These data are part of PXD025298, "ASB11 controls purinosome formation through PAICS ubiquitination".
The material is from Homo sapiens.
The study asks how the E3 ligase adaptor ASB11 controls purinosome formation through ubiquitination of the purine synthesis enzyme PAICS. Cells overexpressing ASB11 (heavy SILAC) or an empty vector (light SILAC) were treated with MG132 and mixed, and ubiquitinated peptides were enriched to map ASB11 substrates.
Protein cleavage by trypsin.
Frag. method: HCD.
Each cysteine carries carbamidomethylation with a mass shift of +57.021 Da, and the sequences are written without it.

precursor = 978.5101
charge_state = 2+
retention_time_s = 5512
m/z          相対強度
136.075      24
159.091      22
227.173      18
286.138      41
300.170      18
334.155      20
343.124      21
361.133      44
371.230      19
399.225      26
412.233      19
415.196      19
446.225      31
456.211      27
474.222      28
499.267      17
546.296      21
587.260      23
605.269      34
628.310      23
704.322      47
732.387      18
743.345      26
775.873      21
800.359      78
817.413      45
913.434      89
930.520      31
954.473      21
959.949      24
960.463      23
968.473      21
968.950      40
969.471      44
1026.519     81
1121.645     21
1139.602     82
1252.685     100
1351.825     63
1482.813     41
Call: TGSDLMVLLLLGDESMQK[Label:13C(6)] - 0.99
Monoisotopic mass: 1955.0051 Da | Precursor mass error: +0.3 ppm | Share of listed intensity explained: 72% | Bond coverage: 12 of 17 | Taxon: Homo sapiens | Precursor neutral mass: 1955.006 Da | Residues the ladder does not order: T1-D4, M16-K18
Identified fragments:
y3 +MQK[Label:13C(6)] 412.23
y4 +S 499.27
y5 +E 628.31
y6 +D 743.35
y7 +G 800.36
y8 +L 913.43
y9 +L 1026.52
y10 +L 1139.60
y11 +L 1252.69
y13 +MV 1482.81
b4 361.13
b5 +L 474.22
b6 +M 605.27
b7 +V 704.32
b8 +L 817.41
b9 +L 930.52
b4-H2O 343.12
b5-H2O 456.21
b6-H2O 587.26
a5 446.23
precursor-H2O++ 969.47
int. LL 227.17
int. LGD 286.14
int. LLGD 399.23